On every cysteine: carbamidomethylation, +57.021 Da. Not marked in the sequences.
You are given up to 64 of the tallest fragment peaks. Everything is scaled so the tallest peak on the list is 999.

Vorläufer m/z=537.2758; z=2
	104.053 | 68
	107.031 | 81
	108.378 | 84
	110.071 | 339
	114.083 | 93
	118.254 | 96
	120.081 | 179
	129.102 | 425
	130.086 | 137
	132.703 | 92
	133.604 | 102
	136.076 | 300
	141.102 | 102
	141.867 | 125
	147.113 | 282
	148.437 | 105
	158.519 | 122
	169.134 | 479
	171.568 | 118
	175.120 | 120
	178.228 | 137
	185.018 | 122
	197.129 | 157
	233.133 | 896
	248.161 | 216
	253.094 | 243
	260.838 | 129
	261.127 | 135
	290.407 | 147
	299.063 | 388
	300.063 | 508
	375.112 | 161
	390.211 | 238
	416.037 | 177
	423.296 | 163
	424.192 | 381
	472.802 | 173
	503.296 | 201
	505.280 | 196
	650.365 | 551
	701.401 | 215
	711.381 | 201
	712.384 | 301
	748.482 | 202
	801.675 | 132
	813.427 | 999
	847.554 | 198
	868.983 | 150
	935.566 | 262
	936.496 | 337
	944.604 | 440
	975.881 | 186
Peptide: M[Oxidation]LYFISQR
Assignment confidence: 99%
Also possible: nothing close
Formula: C49H76N12O13S; Calculated mass: 1072.5376 Da; Precursor error: -0.5 ppm; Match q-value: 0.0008; Protein match: nucleoside-diphosphate kinase (PBANKA_0104400, A0A509AAB1); Position in protein: 1008-1015; Measured neutral mass: 1072.537 Da
Fragment assignments:
- M immonium, 104.053
- F immonium, 120.081
- Y immonium, 136.076
- y(1)+, 175.120
- b(2)-CH4SO+, 197.129
- a(2)+, 233.133
- b(2)+, 261.127
- y(3)+, 390.211
- b(3)+, 424.192
- y(4)+, 503.296
- p-CH4SO++, 505.280
- y(5)+, 650.365
- y(6)+, 813.427

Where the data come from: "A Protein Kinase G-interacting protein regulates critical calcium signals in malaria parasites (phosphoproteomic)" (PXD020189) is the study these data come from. Sample species: Plasmodium berghei ANKA. Recorded for this sample: strain: ANKA. The protease used was trypsin. Tandem mass spectra were obtained on Orbitrap Fusion Lumos.